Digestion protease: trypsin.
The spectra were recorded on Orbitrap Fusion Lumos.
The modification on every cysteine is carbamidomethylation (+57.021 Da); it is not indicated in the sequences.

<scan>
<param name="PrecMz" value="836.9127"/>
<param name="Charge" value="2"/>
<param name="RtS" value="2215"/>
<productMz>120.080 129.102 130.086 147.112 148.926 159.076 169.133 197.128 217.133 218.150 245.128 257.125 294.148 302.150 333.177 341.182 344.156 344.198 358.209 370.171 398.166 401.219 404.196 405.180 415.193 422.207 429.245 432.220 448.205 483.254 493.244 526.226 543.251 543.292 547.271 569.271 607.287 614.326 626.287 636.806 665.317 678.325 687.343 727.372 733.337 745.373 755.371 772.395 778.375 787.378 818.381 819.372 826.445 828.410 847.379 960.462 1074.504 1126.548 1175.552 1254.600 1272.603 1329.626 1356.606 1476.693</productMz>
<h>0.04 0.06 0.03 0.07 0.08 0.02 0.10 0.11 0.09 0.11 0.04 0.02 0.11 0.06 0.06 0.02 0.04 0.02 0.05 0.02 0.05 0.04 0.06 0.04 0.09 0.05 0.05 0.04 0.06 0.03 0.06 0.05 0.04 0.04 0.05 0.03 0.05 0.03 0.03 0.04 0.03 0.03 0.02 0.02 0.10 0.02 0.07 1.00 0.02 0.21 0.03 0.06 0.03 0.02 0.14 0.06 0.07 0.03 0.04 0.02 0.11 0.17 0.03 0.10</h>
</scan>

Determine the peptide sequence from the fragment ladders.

For the precursor at m/z 836.9127 in charge state 2+, the neutral mass is 1671.811 Da.

Here is the y series, read from the C-terminus and starting from water plus a proton (19.018):
y1 147.112: +128.094 = K
y2 218.150: +71.038 = A
y3 333.177: +115.027 = D
y4 448.205: +115.028 = D
y5 547.271: +99.066 = V
y 733.337: +186.066 = a gap that may be W, or A + D, or E + G (this step gives no order)
y 847.379: +114.042 = N
y 960.462: +113.083 = L/I
y 1074.504: +114.042 = N
y 1175.552: +101.048 = T
y 1272.603: +97.051 = P
y 1329.626: +57.023 = G
y 1476.693: +147.067 = F
The last y ion falls 196.13 short of MH+, which corresponds to a gap that may be P + V (this step gives no order)

b series, read from the N-terminus, beginning at a proton (1.007):
b2 197.128: +196.121 = a gap that may be P + V (this step gives no order)
b3 344.198: +147.070 = F
b4 401.219: +57.021 = G
b 826.445: +425.226 = residues not identified by this step
b 1126.548: +300.103 = a gap that may be H + Y, or N + W (this step gives no order)

Together the steps give [gap 196.121]FGPTNLN[gap 186.066]VDDAK, with each open stretch written as its mass. I and L are not distinguished.

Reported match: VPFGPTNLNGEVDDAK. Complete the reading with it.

196.121 = VP (calculated 196.121)
186.066 = GE (calculated 186.064)
Calculated mass 1671.810 Da; observed 1671.811 Da.

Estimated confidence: near certain
Identified fragments:
* 787.38 = y15^2+
* 1329.63 = y13
* 847.38 = y8
* 218.15 = y2
* 197.13 = b2
* 1272.60 = y12
* 1476.69 = y14
* 733.34 = y7
* 169.13 = a2
* 217.13 = int. PF-CO
* 1074.50 = y10
* 147.11 = y1
* 960.46 = y9
* 448.21 = y4
* 129.10 = y1-H2O
* 333.18 = y3
* 302.15 = int. PFG
* 547.27 = y5
* 120.08 = imm. F
* 245.13 = int. PF
* 401.22 = b4
* 1175.55 = y11
* 636.81 = y12^2+
* 665.32 = y13^2+
* 1126.55 = b11
* 130.09 = y1-NH3
* 826.45 = b8
* 344.20 = b3
* 370.17 = int. GPTN
* 778.38 = y15-H2O^2+
* 1254.60 = y12-H2O